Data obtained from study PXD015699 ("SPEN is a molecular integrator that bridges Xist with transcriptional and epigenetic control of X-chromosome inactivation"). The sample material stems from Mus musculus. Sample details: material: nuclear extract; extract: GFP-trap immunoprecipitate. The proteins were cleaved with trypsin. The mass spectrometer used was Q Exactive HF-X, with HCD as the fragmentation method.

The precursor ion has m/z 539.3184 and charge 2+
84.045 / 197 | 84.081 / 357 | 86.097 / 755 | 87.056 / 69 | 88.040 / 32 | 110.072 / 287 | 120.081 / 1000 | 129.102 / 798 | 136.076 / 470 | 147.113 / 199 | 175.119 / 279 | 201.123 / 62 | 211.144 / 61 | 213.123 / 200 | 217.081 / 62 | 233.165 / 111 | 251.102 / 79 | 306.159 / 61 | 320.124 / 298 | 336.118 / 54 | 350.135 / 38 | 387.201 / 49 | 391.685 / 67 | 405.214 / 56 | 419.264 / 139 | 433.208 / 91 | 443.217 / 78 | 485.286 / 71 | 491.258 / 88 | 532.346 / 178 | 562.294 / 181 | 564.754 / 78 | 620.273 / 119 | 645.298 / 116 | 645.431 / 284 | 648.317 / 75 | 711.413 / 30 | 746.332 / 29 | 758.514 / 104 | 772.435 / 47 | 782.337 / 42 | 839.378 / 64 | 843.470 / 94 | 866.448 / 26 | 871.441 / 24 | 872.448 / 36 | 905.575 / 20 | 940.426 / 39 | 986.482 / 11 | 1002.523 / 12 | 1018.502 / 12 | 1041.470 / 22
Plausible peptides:
1) GDFIIIGSKK (prob. 0.99)
Calculated mass: 1076.6230 Da; Precursor mass error: -0.7 ppm; Matched intensity: 56%; Bond coverage: 6 of 9; Measured neutral mass: 1076.622 Da
Peak annotations: imm F 120.08, y1-H2O 129.10, imm L/I 86.10, imm K-NH3 84.08, b3 320.12, y6 645.43, y1 147.11, y5 532.35, y4 419.26, y7 758.51, b4 433.21, a4 405.21, imm D 88.04, y8 905.58
Likely also present: YGDSEFTVQSTTGHCVHMR, 4+, precursor 539.49. Ions: y1 175.12, y2 306.16, b3 336.12, y3 443.22, y5 645.30, y7 839.38, y8 940.43, y9 1041.47